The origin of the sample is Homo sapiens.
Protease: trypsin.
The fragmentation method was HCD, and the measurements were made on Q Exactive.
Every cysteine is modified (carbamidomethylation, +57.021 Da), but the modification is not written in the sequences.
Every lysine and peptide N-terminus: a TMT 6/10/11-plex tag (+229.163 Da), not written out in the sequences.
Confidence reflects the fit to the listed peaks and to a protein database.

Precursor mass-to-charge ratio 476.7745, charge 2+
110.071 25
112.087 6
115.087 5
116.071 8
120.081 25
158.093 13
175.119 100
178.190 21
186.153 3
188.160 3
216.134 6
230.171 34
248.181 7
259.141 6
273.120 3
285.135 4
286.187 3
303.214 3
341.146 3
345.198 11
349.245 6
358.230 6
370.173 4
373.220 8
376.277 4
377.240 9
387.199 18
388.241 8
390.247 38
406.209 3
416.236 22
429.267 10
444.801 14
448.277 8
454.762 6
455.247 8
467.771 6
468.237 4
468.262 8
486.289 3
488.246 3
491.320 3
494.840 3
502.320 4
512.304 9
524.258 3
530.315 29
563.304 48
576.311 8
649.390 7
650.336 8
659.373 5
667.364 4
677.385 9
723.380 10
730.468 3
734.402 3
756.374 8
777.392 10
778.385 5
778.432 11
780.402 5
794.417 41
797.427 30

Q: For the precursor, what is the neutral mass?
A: 951.534 Da, i.e. (m/z − 1.00728) × 2.

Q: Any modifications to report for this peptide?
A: No modifications to list.

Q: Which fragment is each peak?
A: imm R-NH3 at 112.087; imm F at 120.081; y1-NH3 at 158.093; y1 at 175.119; intact tag at 230.171; y2-NH3 at 259.141; b2 at 358.230; y3-NH3 at 406.209; b3 at 429.267; parent-H2O++ at 467.771; parent-NH3++ at 468.262; a4 at 502.320; b4-H2O at 512.304; b4 at 530.315; a5 at 649.390; b5-H2O at 659.373; b5 at 677.385; b6 at 778.432

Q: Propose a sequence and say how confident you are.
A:
1. GAATFTR, strong

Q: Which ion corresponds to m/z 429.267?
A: The ion at m/z 429.267 is b3, corresponding to the first 3 residues (GAA), charge 1+.

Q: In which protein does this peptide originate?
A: Pregnancy zone protein (PZP, P20742), residues 1271 to 1277; number of other genes with the same peptide: 1.

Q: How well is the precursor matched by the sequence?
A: The calculated m/z comes out at 476.7743, for an error of +0.4 ppm.

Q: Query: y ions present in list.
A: y1.